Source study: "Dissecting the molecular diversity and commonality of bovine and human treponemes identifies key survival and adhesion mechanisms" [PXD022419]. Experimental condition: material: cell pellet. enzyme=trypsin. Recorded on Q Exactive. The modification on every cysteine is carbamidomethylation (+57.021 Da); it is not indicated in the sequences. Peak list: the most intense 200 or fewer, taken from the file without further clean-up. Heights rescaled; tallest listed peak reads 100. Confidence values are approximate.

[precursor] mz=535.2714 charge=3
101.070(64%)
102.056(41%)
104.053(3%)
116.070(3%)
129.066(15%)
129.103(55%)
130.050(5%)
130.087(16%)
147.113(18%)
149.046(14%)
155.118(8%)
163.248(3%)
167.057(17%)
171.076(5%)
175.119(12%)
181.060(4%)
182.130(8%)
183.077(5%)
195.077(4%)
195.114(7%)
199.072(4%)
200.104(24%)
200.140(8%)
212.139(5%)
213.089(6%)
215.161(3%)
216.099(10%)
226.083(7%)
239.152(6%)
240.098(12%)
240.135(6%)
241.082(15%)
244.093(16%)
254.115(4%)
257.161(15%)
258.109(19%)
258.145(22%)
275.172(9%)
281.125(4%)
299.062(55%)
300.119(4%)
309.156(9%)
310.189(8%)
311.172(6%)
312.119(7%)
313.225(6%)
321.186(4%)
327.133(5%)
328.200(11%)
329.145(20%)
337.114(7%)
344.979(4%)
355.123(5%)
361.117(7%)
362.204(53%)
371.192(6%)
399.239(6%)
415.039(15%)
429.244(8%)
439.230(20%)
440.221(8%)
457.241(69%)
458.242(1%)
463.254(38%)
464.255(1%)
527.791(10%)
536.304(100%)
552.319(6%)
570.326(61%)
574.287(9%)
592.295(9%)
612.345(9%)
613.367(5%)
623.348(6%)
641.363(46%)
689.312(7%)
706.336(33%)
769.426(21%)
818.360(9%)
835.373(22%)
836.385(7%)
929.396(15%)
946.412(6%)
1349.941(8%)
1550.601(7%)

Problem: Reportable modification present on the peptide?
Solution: No reportable modification.

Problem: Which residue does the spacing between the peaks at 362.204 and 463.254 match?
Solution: The separation is 101.050, consistent with threonine (T) at residue mass 101.048.

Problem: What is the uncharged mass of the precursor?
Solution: In daltons, 1602.792, from (m/z − 1.00728) × 3.

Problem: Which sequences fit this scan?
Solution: KAQELAQENETSQK [almost certain]

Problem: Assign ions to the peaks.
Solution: 457.241 is b4, 101.070 is Q immonium, 570.326 is b5, 129.103 is y1-H2O, 362.204 is y3, 641.363 is b6, 102.056 is E immonium, 463.254 is y4, 706.336 is y6, 200.104 is int AQ, 835.373 is y7, 258.145 is y2-NH3, 769.426 is b7, 329.145 is int AQE, 439.230 is b4-H2O, 258.109 is int QE, 147.113 is y1, 130.087 is y1-NH3, 244.093 is int EN, 257.161 is y2-H2O, 240.098 is int QE-H2O, 328.200 is b3, 216.099 is int SQ, 574.287 is y10++, 592.295 is y5, 818.360 is y7-NH3, 275.172 is y2, 440.221 is b4-NH3, 310.189 is b3-H2O, 429.244 is a4, 200.140 is b2, 182.130 is b2-H2O, 689.312 is y6-NH3, 226.083 is int EN-H2O, 946.412 is y8-NH3, 623.348 is b6-H2O, 311.172 is b3-NH3, 371.192 is int QEL, 552.319 is b5-H2O, 613.367 is a6, 321.186 is b6++, 458.242 is b4 isotope, 464.255 is y4 isotope

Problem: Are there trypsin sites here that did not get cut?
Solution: Yes, 1; the enzyme did not cut after K1.